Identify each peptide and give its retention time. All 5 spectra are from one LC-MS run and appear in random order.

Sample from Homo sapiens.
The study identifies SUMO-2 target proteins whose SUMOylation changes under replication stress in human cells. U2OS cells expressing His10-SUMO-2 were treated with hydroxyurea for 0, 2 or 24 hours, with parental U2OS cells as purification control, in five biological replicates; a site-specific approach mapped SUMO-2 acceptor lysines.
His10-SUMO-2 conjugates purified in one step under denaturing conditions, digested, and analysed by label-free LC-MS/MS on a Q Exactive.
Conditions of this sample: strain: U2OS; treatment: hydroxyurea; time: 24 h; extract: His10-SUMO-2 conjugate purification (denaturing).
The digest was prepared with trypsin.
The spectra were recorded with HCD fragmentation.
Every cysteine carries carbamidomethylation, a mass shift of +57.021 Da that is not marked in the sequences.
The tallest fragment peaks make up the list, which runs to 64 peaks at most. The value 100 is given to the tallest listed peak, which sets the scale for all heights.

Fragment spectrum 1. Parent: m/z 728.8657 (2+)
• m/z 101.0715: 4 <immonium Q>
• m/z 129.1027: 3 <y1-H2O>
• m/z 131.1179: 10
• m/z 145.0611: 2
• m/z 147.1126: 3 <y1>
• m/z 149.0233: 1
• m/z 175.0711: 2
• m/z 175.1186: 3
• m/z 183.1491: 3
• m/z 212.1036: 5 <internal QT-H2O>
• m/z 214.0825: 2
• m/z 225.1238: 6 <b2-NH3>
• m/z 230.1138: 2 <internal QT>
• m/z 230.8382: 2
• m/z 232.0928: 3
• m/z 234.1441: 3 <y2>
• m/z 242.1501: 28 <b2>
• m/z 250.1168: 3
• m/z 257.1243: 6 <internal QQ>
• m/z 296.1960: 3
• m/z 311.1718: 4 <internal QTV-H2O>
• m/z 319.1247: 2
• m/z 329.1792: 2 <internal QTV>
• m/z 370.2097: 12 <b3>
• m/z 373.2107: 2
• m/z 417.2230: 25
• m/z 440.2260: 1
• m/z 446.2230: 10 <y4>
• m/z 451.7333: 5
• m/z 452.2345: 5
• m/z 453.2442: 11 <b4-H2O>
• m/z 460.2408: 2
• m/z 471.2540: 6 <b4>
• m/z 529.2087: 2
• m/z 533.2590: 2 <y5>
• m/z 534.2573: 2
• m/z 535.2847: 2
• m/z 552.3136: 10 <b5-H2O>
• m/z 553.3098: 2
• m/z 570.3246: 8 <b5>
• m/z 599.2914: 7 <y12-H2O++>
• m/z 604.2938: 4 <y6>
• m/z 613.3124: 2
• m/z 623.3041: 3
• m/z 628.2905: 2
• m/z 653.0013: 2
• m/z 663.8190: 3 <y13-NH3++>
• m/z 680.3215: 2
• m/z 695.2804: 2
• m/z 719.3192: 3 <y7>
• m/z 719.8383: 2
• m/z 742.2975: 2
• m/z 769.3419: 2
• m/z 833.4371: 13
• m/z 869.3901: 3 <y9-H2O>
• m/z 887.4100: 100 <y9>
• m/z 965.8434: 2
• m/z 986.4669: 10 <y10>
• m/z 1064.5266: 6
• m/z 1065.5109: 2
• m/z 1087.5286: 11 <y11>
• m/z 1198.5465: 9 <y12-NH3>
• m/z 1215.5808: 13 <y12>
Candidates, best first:
1) LQQTVPADASPDSK 99%
tR = 26.4 min

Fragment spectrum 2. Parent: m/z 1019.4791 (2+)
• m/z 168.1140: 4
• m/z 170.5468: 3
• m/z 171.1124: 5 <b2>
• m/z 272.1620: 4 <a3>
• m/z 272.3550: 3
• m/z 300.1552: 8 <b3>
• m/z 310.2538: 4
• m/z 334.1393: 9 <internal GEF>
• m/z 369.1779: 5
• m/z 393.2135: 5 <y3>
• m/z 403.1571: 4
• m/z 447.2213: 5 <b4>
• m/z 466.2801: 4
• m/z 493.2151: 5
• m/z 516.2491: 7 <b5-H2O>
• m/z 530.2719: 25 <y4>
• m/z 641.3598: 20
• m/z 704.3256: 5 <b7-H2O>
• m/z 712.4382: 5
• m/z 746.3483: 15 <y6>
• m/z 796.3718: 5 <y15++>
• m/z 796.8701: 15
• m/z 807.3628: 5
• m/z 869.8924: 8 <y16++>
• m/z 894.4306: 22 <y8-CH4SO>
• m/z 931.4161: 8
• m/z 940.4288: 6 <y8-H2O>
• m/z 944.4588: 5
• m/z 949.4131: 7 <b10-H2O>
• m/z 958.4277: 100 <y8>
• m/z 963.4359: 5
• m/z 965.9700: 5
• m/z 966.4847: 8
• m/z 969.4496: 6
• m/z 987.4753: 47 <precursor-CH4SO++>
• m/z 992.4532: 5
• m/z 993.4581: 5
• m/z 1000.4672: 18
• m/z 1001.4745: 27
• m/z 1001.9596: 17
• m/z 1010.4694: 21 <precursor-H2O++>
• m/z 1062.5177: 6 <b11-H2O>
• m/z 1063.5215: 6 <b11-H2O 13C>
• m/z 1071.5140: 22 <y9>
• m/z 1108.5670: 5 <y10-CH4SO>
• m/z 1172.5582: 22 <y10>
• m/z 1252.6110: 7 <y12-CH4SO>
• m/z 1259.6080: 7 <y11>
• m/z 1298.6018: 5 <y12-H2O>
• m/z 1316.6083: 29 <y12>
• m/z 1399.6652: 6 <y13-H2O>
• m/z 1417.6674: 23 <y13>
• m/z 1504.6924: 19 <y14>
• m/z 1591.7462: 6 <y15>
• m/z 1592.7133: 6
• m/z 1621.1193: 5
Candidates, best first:
1) IGEFSSTGSTLPDTDHM(ox)VK 99%
tR = 50.3 min

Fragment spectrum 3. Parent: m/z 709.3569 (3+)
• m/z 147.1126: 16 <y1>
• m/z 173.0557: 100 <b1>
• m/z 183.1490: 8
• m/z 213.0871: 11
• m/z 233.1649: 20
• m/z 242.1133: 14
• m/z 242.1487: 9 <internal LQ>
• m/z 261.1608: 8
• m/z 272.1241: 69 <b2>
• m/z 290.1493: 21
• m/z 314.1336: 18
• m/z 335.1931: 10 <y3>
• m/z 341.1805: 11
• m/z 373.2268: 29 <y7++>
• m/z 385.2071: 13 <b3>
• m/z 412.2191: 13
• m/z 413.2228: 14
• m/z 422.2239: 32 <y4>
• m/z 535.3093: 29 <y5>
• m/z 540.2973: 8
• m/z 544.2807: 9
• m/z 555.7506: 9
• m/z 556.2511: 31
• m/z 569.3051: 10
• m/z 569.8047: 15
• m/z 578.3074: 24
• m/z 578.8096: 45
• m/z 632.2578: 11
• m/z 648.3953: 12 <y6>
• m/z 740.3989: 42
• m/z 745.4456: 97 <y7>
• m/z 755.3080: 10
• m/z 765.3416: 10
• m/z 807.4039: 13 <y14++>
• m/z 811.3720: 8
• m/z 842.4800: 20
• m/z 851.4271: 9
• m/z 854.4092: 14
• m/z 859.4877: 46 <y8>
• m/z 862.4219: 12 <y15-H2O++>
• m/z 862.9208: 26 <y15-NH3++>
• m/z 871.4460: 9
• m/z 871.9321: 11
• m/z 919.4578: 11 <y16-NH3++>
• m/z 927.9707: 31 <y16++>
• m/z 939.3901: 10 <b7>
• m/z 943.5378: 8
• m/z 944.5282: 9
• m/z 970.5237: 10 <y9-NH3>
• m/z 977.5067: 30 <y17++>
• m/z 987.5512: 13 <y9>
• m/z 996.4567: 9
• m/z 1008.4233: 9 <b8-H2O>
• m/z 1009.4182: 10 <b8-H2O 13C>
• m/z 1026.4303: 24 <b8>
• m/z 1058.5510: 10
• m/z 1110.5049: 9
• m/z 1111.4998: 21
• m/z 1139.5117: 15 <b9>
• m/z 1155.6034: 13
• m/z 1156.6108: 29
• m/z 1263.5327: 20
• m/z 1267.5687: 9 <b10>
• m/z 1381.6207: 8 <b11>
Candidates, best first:
1) (carb)-EVLQCHESLQNPLLSTSK 99%
tR = 82.1 min

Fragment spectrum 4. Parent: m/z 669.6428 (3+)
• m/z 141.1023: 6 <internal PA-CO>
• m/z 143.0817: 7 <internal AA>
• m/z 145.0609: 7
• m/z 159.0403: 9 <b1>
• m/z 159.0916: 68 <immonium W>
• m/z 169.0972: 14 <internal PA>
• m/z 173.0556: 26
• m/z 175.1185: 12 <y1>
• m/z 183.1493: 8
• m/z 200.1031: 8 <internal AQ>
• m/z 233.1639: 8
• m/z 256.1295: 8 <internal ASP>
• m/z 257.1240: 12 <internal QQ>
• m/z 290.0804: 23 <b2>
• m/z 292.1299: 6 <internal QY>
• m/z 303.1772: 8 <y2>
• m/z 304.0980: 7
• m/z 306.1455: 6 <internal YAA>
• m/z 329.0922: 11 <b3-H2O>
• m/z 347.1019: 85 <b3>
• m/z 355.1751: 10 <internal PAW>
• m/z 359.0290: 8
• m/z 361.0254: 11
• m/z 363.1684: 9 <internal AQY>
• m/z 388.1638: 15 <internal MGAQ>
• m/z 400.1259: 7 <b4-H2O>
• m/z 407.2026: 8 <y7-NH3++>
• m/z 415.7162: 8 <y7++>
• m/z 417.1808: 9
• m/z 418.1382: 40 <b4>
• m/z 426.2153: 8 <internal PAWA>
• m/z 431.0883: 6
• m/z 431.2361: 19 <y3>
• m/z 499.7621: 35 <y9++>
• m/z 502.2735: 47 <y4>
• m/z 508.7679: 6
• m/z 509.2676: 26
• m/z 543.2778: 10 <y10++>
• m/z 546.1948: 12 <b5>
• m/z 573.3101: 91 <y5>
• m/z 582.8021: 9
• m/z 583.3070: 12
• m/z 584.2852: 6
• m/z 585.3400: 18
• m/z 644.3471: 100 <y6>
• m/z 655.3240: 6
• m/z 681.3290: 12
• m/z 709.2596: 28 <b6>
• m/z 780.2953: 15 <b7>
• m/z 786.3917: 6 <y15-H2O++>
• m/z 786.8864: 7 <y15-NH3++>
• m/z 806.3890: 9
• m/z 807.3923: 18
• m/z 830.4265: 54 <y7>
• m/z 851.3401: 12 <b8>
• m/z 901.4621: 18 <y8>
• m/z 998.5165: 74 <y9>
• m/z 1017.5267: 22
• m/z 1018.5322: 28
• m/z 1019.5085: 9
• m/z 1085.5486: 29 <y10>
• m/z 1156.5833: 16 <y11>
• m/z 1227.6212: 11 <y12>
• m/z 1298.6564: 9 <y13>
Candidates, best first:
1) (carb)-DMGAQYAAASPAWAAAQQR 99%
tR = 79.6 min

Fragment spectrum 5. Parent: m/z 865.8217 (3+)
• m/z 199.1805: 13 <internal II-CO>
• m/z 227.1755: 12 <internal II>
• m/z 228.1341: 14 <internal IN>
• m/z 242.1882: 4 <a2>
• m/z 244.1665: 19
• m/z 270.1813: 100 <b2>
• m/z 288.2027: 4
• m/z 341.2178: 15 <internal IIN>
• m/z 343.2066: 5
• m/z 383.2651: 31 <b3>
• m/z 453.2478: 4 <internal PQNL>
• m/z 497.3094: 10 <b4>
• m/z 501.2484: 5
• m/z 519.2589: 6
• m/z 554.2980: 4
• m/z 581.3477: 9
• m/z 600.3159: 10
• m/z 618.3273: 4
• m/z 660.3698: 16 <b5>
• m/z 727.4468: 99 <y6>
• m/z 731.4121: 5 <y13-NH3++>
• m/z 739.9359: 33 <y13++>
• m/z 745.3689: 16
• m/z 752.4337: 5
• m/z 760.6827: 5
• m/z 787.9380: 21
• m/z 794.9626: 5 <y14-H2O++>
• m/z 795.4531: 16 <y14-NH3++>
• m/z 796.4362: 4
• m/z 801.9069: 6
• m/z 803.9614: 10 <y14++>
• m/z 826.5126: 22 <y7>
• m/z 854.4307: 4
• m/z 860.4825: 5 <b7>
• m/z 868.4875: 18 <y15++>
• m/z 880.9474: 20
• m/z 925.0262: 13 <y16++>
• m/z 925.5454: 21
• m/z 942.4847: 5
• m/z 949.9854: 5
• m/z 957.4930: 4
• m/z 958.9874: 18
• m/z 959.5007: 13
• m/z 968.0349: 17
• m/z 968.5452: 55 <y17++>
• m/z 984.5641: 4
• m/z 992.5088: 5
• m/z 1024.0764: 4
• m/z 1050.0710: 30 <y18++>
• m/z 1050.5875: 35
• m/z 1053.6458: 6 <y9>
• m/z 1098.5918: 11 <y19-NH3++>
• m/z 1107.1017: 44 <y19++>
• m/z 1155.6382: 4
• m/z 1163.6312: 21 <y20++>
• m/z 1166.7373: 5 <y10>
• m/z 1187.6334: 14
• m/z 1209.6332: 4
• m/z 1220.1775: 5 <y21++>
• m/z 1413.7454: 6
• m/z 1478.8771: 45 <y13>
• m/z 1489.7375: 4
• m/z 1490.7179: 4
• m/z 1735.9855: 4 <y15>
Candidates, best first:
1) (carb)-IIINYSLEQPSQLQVVPQNLKK 99%
tR = 107.4 min